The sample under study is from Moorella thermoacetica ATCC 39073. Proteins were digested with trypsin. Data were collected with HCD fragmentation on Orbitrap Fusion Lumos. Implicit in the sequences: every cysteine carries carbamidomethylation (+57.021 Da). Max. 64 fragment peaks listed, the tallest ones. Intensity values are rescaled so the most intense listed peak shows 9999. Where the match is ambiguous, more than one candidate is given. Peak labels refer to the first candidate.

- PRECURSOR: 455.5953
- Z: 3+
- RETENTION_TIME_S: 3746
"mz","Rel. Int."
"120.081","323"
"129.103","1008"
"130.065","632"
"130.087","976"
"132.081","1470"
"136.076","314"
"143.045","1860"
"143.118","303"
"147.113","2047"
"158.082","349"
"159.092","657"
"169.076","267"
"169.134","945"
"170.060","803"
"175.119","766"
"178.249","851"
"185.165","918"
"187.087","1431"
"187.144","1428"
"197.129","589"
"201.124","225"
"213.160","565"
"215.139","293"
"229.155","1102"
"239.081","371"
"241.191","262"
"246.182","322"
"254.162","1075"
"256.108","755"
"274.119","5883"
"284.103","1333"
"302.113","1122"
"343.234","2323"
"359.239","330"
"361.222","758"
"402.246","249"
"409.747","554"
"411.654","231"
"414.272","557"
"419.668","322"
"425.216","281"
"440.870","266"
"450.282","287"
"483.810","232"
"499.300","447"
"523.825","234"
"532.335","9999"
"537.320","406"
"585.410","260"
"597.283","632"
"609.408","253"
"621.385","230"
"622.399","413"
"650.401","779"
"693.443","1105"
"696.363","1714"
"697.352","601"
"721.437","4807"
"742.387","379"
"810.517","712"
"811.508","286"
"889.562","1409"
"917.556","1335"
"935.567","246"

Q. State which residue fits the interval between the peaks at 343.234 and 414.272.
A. gap=71.038; residue=alanine (A); residue mass=71.037

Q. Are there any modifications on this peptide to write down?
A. Nope.

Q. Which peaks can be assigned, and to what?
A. 129.103 is y1-H2O, 130.087 is y1-NH3, 147.113 is y1, 159.092 is immonium W, 169.134 is internal PV-CO, 197.129 is internal PV, 201.124 is internal SL, 229.155 is y2-NH3, 246.182 is y2, 254.162 is internal PR, 274.119 is a2, 284.103 is b2-H2O, 302.113 is b2, 343.234 is y3, 414.272 is y4, 450.282 is internal PRPV, 483.810 is y9++, 523.825 is y10-NH3++, 532.335 is y10++, 650.401 is internal PRPVSL, 810.517 is y8

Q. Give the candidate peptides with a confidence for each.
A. DWPRPVSLAPVK
ID confidence: confident

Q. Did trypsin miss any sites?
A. No.